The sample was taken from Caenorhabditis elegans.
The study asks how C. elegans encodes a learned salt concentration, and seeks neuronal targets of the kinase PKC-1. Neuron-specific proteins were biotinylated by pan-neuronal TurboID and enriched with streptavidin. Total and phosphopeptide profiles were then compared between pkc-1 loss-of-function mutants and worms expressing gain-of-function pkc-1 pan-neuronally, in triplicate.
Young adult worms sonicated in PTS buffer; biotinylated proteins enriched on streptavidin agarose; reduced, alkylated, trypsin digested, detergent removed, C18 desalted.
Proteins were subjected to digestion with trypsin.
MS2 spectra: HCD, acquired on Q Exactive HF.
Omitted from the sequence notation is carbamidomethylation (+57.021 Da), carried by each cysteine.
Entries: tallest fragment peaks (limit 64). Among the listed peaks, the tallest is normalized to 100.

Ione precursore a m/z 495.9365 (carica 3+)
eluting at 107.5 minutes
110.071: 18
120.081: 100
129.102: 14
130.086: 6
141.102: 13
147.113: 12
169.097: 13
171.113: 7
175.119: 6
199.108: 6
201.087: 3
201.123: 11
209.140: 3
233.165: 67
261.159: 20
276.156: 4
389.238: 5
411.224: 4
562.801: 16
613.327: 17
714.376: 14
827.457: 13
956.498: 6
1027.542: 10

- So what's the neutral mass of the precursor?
  By the relation M = (m/z − 1.00728) × 3, M is 1484.788 Da.

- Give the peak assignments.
  - y1, 147.113
- y2, 276.156
- y3, 389.238
- y5, 613.327
- y6, 714.376
- y7, 827.457
- y8, 956.498
- y9, 1027.542
- y10++, 562.801
- b2, 261.159
- y1-H2O, 129.102
- y1-NH3, 130.086
- a2, 233.165
- PA-CO internal, 141.102
- PA internal, 169.097
- TP-CO internal, 171.113
- TP internal, 199.108
- AE internal, 201.087
- PAEL internal, 411.224
- imm(H), 110.071
- imm(F), 120.081

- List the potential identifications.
  FITPAELTSHLEK
Confidence: near certain, 99%